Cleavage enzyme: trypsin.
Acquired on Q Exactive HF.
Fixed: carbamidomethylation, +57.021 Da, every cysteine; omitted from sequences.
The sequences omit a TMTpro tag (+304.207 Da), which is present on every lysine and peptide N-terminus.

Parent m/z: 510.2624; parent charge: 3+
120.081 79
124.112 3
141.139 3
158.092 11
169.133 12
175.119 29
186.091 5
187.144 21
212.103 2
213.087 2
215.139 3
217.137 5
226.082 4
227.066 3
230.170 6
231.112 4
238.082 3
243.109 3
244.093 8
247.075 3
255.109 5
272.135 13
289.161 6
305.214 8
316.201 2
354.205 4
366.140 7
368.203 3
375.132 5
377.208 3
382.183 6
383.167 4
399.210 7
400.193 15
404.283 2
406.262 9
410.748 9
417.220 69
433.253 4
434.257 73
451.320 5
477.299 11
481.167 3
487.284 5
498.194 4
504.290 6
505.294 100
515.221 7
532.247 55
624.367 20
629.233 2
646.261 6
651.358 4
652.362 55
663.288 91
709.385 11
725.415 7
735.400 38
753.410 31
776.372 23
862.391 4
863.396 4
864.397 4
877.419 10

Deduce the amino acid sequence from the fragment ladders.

The precursor is at m/z 510.2624, its charge is 3+, and its neutral mass is 1527.765 Da.

Reading from the C-terminal end, the y series starts at water plus a proton (19.018):
y1 175.119: +156.101 = R
y2 289.161: +114.042 = N
y3 417.220: +128.059 = Q
y4 532.247: +115.027 = D
y5 663.288: +131.041 = M
y6 776.372: +113.084 = L/I
y7 877.419: +101.047 = T
The whole peptide (MH+) lies 651.35 above the last y ion, matching a gap, left open

b ions: N-terminus first, starting mass one proton (1.007):
b1 434.257: +433.250 = E with the terminal +304.21
b2 505.294: +71.037 = A
b3 652.362: +147.068 = F
b4 753.410: +101.048 = T

Result: EAFTIMDQNR, 1527.768 Da (calculated). The steps do not tell L from I, so the letters chosen there are not shown by the ladders.

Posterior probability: 99%
Peaks accounted for:
120.081  F immonium
158.092  y1-NH3
175.119  y1
187.144  int. TI-CO
215.139  int. TI
243.109  int. QN
244.093  int. DQ
247.075  int. MD
272.135  y2-NH3
289.161  y2
305.214  cleaved tag
375.132  int. MDQ
399.210  y3-H2O
400.193  y3-NH3
406.262  a1
417.220  y3
434.257  b1
477.299  a2
487.284  b2-H2O
505.294  b2
515.221  y4-NH3
532.247  y4
624.367  a3
646.261  y5-NH3
652.362  b3
663.288  y5
725.415  a4
735.400  b4-H2O
753.410  b4
776.372  y6
877.419  y7